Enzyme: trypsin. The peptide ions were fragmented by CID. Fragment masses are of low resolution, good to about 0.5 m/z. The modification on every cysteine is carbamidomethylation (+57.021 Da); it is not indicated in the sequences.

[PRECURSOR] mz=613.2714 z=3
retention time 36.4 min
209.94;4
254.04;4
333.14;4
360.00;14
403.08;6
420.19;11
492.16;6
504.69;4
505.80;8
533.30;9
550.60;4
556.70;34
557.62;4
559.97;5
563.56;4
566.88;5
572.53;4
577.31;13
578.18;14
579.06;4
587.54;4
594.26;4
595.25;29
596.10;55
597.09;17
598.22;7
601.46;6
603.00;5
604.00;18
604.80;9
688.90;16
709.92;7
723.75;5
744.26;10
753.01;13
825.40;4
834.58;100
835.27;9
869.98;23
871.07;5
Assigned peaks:
333.14,y3 +GTR
420.19,y4 +S
533.30,y5 +L
566.88,y10^2
688.90,y12^2 +DE
753.01,y13^2 +Q
834.58,y14^2 +Y
556.70,y14^3
869.98,y15^2 +A
577.31,b5
835.27,b7 +EE
709.92,b12^2
403.08,y4-NH3
Suggested sequence: VAYQDEEHDSMLSGTR [very high]
Precursor mass error: -1.3 ppm
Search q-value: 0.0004
Residues the ladder does not order: H8-M11, G14-R16